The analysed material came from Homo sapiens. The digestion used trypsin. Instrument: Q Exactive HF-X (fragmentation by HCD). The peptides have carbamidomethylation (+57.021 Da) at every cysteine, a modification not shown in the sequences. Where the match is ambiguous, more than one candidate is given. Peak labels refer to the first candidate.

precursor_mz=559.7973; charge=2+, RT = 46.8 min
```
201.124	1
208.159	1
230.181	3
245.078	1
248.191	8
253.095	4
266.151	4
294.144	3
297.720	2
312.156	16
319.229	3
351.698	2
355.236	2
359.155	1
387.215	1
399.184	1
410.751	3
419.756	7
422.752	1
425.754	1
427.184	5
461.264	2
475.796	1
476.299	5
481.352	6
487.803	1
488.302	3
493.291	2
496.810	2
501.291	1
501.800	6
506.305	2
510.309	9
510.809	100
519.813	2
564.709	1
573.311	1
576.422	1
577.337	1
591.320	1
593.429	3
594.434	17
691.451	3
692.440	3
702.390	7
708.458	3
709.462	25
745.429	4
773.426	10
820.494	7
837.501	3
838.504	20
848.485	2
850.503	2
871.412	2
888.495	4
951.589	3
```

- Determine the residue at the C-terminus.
  Lysine, K.

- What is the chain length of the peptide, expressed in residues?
  The peptide has 9 residues.

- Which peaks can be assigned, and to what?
  - 248.191: y2 +PK[Label:2H(4)]
- 319.229: y3 +A
- 481.352: y4 +R[Label:13C(6)]
- 594.434: y5 +L
- 297.720: y5²⁺
- 709.462: y6 +D
- 355.236: y6²⁺
- 838.504: y7 +E
- 419.756: y7²⁺
- 951.589: y8 +L
- 476.299: y8²⁺
- 230.181: y2-H2O
- 691.451: y6-H2O
- 692.440: y6-NH3
- 820.494: y7-H2O
- 410.751: y7-H2O²⁺
- 312.156: b3-H3PO4
- 427.184: b4-H3PO4
- 702.390: b6-H3PO4
- 351.698: b6-H3PO4²⁺
- 773.426: b7-H3PO4
- 387.215: b7-H3PO4²⁺
- 253.095: a2
- 510.809: precursor-H3PO4²⁺
- 245.078: ED internal

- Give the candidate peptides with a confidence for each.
  S[Phospho]LEDLR[Label:13C(6)]APK[Label:2H(4)]
How sure: near certain
Could also be: none

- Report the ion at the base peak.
  For m/z 510.809, the assignment is precursor-H3PO4²⁺: the whole peptide after loss of phosphoric acid.